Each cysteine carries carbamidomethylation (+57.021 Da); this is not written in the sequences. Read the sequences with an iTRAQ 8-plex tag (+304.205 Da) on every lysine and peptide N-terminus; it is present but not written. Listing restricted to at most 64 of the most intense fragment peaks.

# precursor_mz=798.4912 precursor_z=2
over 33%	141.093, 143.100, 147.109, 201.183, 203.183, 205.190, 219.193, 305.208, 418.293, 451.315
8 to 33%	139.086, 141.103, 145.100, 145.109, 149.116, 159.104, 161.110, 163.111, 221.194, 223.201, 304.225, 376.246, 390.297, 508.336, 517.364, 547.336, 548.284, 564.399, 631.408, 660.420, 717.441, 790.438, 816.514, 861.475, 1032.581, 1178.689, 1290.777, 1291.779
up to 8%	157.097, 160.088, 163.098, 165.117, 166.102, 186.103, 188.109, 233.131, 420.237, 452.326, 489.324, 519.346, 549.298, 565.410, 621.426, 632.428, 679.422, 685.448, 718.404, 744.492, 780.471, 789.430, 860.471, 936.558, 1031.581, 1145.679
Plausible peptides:
1. LEIGVTDLK, firm, 99%
PTMs: only the fixed ones; Mass error: -4.8 ppm; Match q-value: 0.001; Source protein: Uncharacterized protein (MAE_48730, B0JVV2); Location: 42-50; Protein's organism: Microcystis aeruginosa
Ion assignments:
390.297	a1+
418.293	b1+
451.315	y1+
519.346	a2+
547.336	b2+
564.399	y2+
632.428	a3+
660.420	b3+
679.422	y3+
717.441	b4+
780.471	y4+
816.514	b5+
936.558	y6+
1032.581	b7+
1145.679	b8+
1178.689	y8+

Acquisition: The biological material was derived from Microcystis aeruginosa. Sample details: strain: FACHB-905; material: cells; medium: BG-11 with varied phosphorus; time: 7 days; mixed conditions: phosphorus 5.4 mg/L (2 replicates), 0.054 mg/L (3 replicates), 0 mg/L (3 replicates); fraction: SCX fraction 6. Proteins were proteolysed with trypsin. Recorded with HCD fragmentation (instrument: Q Exactive HF).